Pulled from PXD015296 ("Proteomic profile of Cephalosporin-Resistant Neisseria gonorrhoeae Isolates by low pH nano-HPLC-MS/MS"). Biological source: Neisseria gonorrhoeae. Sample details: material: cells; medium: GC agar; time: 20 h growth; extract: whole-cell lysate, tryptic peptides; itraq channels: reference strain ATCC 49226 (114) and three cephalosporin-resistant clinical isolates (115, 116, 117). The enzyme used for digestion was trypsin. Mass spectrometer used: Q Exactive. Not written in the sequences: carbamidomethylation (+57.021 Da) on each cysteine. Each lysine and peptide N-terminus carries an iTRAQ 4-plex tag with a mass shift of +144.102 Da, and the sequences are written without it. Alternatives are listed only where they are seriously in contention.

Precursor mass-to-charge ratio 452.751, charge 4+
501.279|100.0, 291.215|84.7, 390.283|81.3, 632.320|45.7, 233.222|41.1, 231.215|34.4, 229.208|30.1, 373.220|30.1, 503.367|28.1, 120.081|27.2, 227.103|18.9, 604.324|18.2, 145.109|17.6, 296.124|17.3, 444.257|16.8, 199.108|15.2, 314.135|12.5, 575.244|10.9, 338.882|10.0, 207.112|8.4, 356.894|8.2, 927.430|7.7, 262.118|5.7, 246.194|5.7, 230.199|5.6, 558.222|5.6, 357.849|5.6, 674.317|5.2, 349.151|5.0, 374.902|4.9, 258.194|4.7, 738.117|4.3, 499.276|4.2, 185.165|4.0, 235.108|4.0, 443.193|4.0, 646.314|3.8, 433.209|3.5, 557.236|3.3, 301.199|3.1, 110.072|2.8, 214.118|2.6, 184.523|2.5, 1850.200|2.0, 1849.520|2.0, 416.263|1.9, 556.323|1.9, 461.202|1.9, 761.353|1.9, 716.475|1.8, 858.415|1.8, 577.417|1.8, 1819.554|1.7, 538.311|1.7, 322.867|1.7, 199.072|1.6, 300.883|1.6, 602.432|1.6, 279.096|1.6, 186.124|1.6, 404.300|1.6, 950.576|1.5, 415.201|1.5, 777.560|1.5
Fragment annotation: 291.22 (y1), 390.28 (y2), 503.37 (y3), 602.43 (y4), 716.48 (y5), 950.58 (y7), 258.19 (b1), 373.22 (b2), 444.26 (b3), 501.28 (b4), 632.32 (b5), 858.42 (b7), 927.43 (b8-H2O), 230.20 (a1), 416.26 (a3), 604.32 (a5), 186.12 (internal NV-CO), 199.11 (internal PE-CO), 207.11 (internal SF-CO), 214.12 (internal NV), 227.10 (internal PE), 235.11 (internal SF), 262.12 (internal FN), 296.12 (internal PES-H2O), 314.14 (internal PES), 349.15 (internal SFN), 461.20 (internal PESF), 575.24 (internal PESFN), 674.32 (internal PESFNV), 120.08 (imm. F), 145.11 (whole tag)
Likeliest peptide: IDAGMPESFNVLVK
Conf.: 99%
Other possibilities: none close
Formula: C76[13C]6H134N18[15N]2O23S | Theoretical neutral mass: 1806.9793 Da | From protein: DNA-directed RNA polymerase subunit beta (rpoB, Q5F5R5) | Position in protein: 1365-1378 | Protein's organism: Neisseria gonorrhoeae | Observed mass: 1806.975 Da | Order not shown by the fragments: P6-E7, S8-F9